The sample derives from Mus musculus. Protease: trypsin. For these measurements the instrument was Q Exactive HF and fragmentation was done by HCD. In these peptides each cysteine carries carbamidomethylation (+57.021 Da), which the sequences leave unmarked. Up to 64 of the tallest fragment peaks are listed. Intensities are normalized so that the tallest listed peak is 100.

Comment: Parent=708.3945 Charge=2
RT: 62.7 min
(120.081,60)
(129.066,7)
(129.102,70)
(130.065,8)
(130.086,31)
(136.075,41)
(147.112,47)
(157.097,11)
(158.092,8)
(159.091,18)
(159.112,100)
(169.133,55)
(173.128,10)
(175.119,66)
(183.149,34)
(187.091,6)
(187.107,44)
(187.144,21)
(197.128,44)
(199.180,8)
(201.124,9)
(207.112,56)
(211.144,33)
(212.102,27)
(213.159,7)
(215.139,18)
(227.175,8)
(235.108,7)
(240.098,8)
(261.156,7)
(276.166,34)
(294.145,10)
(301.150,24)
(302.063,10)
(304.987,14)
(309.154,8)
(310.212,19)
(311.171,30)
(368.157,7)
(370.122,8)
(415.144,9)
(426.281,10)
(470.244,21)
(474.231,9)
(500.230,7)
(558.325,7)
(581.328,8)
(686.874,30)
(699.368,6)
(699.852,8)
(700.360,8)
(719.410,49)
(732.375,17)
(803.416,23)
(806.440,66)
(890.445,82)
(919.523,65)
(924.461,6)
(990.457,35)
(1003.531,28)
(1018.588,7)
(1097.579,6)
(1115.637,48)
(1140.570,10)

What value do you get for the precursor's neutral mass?
By the relation M = (m/z − 1.00728) × 2, M is 1414.774 Da.

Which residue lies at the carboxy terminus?
Lysine, symbol K.

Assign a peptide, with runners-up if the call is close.
SVNPVLSPTQFVK
Conf.: confident, 99%

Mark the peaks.
120.081: immonium F
129.102: y1-H2O
130.086: y1-NH3
147.112: y1
159.112: a2
187.107: b2
301.150: b3
310.212: int. PVL
311.171: int. VNP
474.231: int. PTQF
558.325: y10 2+
719.410: y6
806.440: y7
919.523: y8
1018.588: y9
1115.637: y10

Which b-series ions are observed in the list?
b2 and b3.

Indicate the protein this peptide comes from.
Abnormal spindle-like microcephaly-associated protein homolog (Aspm, Q8CJ27), residues 367 to 379.